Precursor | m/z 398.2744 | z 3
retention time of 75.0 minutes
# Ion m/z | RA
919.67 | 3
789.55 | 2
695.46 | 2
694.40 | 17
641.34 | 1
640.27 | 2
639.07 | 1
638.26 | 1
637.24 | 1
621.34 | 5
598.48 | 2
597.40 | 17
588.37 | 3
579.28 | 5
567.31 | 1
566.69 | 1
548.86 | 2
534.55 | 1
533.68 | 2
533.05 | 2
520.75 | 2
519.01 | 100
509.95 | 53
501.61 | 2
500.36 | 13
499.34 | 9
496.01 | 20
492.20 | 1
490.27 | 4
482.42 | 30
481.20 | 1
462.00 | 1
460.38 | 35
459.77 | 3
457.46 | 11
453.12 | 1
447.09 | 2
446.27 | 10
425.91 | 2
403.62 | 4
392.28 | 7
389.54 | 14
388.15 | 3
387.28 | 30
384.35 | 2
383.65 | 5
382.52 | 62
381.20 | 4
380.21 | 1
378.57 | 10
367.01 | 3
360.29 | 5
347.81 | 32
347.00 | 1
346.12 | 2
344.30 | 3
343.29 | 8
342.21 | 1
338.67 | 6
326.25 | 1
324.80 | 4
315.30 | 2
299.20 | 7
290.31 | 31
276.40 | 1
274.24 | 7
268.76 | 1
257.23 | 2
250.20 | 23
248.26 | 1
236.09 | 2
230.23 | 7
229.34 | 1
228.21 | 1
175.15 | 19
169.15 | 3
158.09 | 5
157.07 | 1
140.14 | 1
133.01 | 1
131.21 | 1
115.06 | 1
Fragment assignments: y1-17 = 158.09; y1 = 175.15; b2(2+) = 250.20; y2-17 = 257.23; y2 = 274.24; b1 = 343.29; y6(2+) = 347.81; y3 = 387.28; y3 13C = 388.15; b6(2+) = 460.38; b2-17 = 482.42; b2 = 499.34; y4 = 500.36; b7(2+) = 509.95; y5 = 597.40; y5 13C = 598.48; y6 = 694.40; y6 13C = 695.46; b6 = 919.67
Top hit: [TMT6plex]-LRPPLIVR
Assignment confidence: almost certain
Alternative assignments: none
Mods: a TMT 6/10/11-plex tag on the N-terminus
Calculated monoisotopic mass: 1191.8019 Da
Precursor mass error: -0.4 ppm
From protein: Telomere length regulation protein conserved domain-containing protein (PAPYR_6930, A0ABQ8UE57)
Observed mass: 1191.801 Da
Order not shown by the fragments: none

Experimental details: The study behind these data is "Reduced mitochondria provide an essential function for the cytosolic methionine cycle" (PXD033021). Organism of origin: Paratrimastix pyriformis. Conditions of this sample: material: cells; tmt channels: differential centrifugation subcellular fractions (LOPIT). The peptides come from proteins digested with trypsin. Precursors were fragmented using CID; instrument: Orbitrap Fusion. Fragment masses are of low resolution, good to about 0.5 m/z.